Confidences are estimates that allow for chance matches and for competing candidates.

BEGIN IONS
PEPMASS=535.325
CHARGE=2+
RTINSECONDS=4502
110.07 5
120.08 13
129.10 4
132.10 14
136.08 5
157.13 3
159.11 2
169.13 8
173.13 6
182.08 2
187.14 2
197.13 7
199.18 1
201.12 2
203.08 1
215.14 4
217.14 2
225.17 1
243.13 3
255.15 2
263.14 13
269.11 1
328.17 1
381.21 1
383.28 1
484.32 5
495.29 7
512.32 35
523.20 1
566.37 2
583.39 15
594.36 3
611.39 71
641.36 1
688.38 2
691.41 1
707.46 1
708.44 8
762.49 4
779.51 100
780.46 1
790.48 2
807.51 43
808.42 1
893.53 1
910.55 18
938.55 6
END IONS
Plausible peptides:
1) RLLEVPVML, 99%
Modified residues: none; Theoretical neutral mass: 1068.6365 Da; Backbone bonds with an ion: 6 of 8; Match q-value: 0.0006; Protein's organism: Homo sapiens
Annotated peaks: 132.10 = y1 | 263.14 = y2 | 383.28 = b3 | 512.32 = b4 | 611.39 = b5 | 708.44 = b6 | 807.51 = b7 | 938.55 = b8 | 495.29 = b4-17 | 594.36 = b5-17 | 691.41 = b6-17 | 790.48 = b7-17 | 484.32 = a4 | 583.39 = a5 | 779.51 = a7 | 910.55 = a8 | 169.13 = int VP-28 | 197.13 = int VP | 215.14 = int LE-28 | 243.13 = int LE | 328.17 = int PVM

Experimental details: Taxon: Homo sapiens. Experimental condition: material: lung tumor tissue; clinical group: non-small cell lung carcinoma; extract: MHC class I immunoprecipitation (W6/32), eluted peptides. Measurement was carried out with no protease digestion. Data were collected on orbitrap.